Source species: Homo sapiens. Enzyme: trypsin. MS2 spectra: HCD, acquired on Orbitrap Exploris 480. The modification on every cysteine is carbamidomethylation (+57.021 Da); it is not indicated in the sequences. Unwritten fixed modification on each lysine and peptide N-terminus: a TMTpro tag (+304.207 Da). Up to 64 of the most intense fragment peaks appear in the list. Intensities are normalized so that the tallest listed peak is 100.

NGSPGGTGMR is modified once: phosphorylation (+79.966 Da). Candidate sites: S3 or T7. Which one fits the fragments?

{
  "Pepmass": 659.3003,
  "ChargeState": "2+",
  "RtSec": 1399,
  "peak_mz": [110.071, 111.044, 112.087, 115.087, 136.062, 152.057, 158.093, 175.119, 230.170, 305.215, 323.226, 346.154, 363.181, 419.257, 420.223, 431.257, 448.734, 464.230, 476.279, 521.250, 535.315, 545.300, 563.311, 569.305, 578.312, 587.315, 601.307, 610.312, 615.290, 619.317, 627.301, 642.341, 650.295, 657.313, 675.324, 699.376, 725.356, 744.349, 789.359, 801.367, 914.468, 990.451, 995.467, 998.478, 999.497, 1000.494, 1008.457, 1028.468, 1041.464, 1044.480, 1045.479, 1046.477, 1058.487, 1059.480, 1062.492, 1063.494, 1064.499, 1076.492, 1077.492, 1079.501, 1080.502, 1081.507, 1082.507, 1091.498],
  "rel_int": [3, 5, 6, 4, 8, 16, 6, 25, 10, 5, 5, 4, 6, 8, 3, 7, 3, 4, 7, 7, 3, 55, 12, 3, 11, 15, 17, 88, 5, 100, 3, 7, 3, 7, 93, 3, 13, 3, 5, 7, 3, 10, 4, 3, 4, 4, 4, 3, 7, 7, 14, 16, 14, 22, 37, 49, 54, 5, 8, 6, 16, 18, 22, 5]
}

The site is S3, that is, NGS(+79.97)PGGTGMR. The modification must be on S3, not on T7, to fit y4 at 464.230, y5 at 521.250 and y7 at 675.324.

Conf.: 0.99
Annotated peaks: 175.12 is y1 +R, 363.18 is y3 +GM, 464.23 is y4 +T, 521.25 is y5 +G, 675.32 is y7 +PG, 419.26 is b1 +N, 476.28 is b2 +G, 158.09 is y1-17, 346.15 is y3-17, 657.31 is y7-18, 744.35 is y8-98, 801.37 is y9-98, 545.30 is b3-98, 699.38 is b5-98, 914.47 is b8-98, 610.31 is parent-98^2, 650.30 is parent-18^2, 112.09 is imm. R-17, 305.22 is intact tag